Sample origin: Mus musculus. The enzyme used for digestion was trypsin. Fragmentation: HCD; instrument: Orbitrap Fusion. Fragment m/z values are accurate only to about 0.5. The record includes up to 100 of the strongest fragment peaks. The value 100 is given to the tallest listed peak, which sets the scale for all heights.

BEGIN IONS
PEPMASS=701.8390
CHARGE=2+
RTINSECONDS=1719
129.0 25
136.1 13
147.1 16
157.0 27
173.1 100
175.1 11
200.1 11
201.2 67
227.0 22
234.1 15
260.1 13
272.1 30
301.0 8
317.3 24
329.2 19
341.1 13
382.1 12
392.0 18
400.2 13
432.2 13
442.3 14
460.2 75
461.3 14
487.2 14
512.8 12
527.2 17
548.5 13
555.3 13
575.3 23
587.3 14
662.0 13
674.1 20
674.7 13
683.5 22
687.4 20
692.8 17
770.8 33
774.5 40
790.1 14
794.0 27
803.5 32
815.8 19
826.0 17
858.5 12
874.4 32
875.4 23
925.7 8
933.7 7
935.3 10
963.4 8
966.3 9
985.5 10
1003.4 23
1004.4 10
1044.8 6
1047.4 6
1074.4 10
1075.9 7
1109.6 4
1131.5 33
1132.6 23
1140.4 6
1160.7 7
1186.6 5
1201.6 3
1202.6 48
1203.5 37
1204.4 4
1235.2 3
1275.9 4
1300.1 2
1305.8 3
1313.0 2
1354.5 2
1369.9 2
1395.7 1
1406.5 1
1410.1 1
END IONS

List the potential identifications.
TVAGAEAEVDPESK
Reliability: near certain

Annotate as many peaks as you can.
y1+ at 147.1 | y2+ at 234.1 | y4+ at 460.2 | y5+ at 575.3 | y7+ at 803.5 | y8+ at 874.4 | y9+ at 1003.4 | y10+ at 1074.4 | y11+ at 1131.5 | y12+ at 1202.6 | b2+ at 201.2 | b3+ at 272.1 | b4+ at 329.2 | b5+ at 400.2 | y1-H2O+ at 129.0 | y4-H2O+ at 442.3 | a2+ at 173.1 | p-H2O++ at 692.8 | y4+ isotope at 461.3 | y9+ isotope at 1004.4 | y11+ isotope at 1132.6 | y12+ isotope at 1203.5

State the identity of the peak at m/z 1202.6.
m/z 1202.6 corresponds to y12+, i.e. the last 12 residues (AGAEAEVDPESK), charge 1+.

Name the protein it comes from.
Armadillo repeat containing, X-linked 4 (Armcx4, E9PWM3), residues 1669 to 1682.

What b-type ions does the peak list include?
b2, b3, b4 and b5.

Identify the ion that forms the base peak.
mz=173.1; ion=a2+; description=the first 2 residues (TV), charge 1+, minus CO